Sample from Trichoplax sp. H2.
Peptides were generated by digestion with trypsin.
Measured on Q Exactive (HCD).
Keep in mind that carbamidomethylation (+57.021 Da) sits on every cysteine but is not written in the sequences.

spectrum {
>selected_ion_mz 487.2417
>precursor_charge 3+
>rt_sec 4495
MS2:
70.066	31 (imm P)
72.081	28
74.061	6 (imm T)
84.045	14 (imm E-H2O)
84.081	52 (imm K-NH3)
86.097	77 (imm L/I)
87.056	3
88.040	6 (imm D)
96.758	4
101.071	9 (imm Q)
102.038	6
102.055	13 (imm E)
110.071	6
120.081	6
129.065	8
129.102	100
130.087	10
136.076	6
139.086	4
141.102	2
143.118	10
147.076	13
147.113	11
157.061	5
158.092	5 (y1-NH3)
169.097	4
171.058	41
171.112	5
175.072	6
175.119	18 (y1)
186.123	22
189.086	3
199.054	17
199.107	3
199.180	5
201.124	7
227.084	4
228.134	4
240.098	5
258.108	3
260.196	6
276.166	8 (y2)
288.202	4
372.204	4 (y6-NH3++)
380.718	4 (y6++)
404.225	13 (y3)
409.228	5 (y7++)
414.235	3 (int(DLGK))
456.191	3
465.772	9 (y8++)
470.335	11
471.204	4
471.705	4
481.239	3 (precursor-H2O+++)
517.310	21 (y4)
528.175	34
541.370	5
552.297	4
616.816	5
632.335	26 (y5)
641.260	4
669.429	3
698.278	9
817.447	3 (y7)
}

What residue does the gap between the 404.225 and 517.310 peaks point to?
The gap comes to 113.085. The residue that fits is leucine or isoleucine (L/I), residue mass 113.084.

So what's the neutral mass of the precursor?
A neutral mass of 1458.703 Da follows from (m/z − 1.00728) × 3.

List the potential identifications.
MPEGDLGKDIQTR
How sure: highly likely